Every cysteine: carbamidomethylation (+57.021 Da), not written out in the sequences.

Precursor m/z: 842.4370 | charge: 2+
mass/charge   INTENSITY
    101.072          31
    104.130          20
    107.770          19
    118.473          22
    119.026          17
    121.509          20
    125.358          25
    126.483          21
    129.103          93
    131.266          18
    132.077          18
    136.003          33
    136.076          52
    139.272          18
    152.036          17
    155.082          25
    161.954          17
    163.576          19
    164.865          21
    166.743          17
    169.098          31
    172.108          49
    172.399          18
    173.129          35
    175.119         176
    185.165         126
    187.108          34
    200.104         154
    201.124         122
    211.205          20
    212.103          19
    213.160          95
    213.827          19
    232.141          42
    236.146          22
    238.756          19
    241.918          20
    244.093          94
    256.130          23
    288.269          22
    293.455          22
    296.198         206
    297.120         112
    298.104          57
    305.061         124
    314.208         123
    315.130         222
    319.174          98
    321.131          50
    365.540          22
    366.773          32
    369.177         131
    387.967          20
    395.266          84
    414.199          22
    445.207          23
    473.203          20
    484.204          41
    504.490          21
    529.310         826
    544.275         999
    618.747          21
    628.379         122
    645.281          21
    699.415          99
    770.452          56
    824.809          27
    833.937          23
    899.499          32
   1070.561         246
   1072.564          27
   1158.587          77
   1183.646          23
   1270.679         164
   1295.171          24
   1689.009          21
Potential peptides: {"QADVSLGNEAAVPLSGR": "99%"}
Molecular formula: C70H118N22O26; Monoisotopic mass: 1682.8588 Da; Precursor mass error: +0.4 ppm; Intensity explained: 49%; Bond coverage: 13 of 16; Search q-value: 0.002; Species: Mus musculus; Precursor neutral mass: 1682.859 Da; Specificity: one end was not made by the enzyme; Residues the ladder does not order: Q1-A2, G7-N8, P13-L14
Fragment ions: 101.072 = a1, 169.098 = internal-VS-H2O, 172.108 = a2, 173.129 = internal-SL-CO, 175.119 = y1, 187.108 = internal-VS, 200.104 = b2, 201.124 = internal-SL, 232.141 = y2, 244.093 = internal-NE, 297.120 = b3-H2O, 298.104 = b3-NH3, 315.130 = b3, 319.174 = y3, 414.199 = b4, 484.204 = b5-NH3, 529.310 = y5, 628.379 = y6, 699.415 = y7, 770.452 = y8, 899.499 = y9, 1070.561 = y11, 1183.646 = y12, 1270.679 = y13

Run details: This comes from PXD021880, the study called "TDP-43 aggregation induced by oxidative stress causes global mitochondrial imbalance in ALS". Sample organism: Mus musculus. Protein digestion was performed with trypsin. Acquisition was done on Q Exactive HF. Charge deconvolution was applied to those fragments whose charge was readable.